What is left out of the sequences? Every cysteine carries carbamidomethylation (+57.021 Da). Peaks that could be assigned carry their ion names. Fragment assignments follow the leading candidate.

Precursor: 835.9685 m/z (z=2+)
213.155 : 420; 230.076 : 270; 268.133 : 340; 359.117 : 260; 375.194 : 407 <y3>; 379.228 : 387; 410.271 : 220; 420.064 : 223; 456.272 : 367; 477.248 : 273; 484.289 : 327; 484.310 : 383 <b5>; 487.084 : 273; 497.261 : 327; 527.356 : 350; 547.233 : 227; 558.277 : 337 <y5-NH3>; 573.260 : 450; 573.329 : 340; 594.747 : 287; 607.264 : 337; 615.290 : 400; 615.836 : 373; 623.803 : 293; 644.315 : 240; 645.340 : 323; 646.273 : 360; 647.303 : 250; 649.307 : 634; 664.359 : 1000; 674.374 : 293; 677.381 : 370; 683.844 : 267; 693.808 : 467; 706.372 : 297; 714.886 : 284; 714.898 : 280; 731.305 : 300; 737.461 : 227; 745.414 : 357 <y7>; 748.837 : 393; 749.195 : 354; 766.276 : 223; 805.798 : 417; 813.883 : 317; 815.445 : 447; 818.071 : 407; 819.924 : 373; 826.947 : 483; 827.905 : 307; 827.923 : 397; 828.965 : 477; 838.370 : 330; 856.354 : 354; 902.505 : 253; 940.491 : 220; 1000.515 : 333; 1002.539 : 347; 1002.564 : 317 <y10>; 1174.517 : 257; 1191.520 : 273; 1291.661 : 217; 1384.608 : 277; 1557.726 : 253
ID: VAVITGGASGLGLVTAER
Conf.: 35%
Could also be: another sequence or form, probability 65%
Measured neutral mass: 1669.922 Da

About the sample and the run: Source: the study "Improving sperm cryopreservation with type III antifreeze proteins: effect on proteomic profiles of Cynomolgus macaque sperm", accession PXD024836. The sample: organism: Macaca fascicularis; material: sperm. Protein digestion was performed with trypsin. Run on timsTOF Pro.